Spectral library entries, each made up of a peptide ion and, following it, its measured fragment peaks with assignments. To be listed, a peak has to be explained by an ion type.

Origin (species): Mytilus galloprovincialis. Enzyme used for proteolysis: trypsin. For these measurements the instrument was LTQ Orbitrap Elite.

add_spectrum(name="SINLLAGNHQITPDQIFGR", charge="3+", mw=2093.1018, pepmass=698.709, peak_list={
    110.071: (28, "imm(H)"),
    120.081: (12, "imm(F)"),
    173.128: (100, "a2"),
    175.119: (9, "y1"),
    183.113: (7, "b2-H2O"),
    200.139: (31, "int. IN-CO"),
    201.123: (25, "b2"),
    213.086: (3, "int. PD"),
    215.114: (4, "y2-NH3"),
    228.134: (19, "int. IN"),
    232.141: (5, "y2"),
    242.150: (4, "int. QI"),
    252.109: (4, "int. NH"),
    266.125: (10, "int. HQ"),
    309.130: (5, "int. GNH"),
    315.166: (25, "b3"),
    341.146: (13, "int. PDQ"),
    341.218: (3, "int. INL"),
    362.182: (3, "y3-NH3"),
    379.208: (8, "y3"),
    380.167: (8, "int. NHQ"),
    437.189: (4, "int. GNHQ"),
    454.229: (4, "int. PDQI"),
    492.291: (4, "y4"),
    493.252: (5, "int. NHQI"),
    603.325: (4, "y5-NH3"),
    620.352: (28, "y5"),
    735.379: (4, "y6"),
    815.405: (3, "y7-NH3"),
    832.432: (38, "y7"),
    933.480: (33, "y8"),
    1046.562: (27, "y9"),
    1157.600: (12, "y10-NH3"),
    1174.619: (19, "y10")
})
Estimated confidence: 99%

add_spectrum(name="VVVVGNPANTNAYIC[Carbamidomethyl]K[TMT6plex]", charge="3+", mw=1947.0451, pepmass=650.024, peak_list={
    136.076: (57, "imm(Y)"),
    141.102: (7, "int. PA-CO"),
    169.097: (13, "int. PA"),
    171.149: (70, "a2"),
    186.087: (3, "int. AN"),
    198.087: (3, "int. NT-H2O"),
    199.144: (75, "b2"),
    212.103: (3, "int. NP"),
    216.097: (11, "int. NT"),
    230.170: (36, "cleaved tag"),
    256.165: (3, "int. VVG"),
    269.125: (4, "int. GNP"),
    271.140: (8, "int. VGN"),
    283.140: (18, "int. NPA"),
    287.135: (3, "int. ANT"),
    298.212: (23, "b3"),
    355.234: (3, "int. VVVG"),
    370.208: (8, "int. VVGN"),
    376.275: (34, "y1"),
    384.188: (4, "int. PANT"),
    401.177: (4, "int. ANTN"),
    498.232: (4, "int. PANTN"),
    536.306: (100, "y2"),
    551.318: (2, "b6-NH3"),
    568.344: (6, "b6"),
    569.269: (10, "int. PANTNA"),
    812.453: (22, "y4"),
    883.491: (11, "y5"),
    997.529: (2, "y6")
})
Estimated confidence: 99%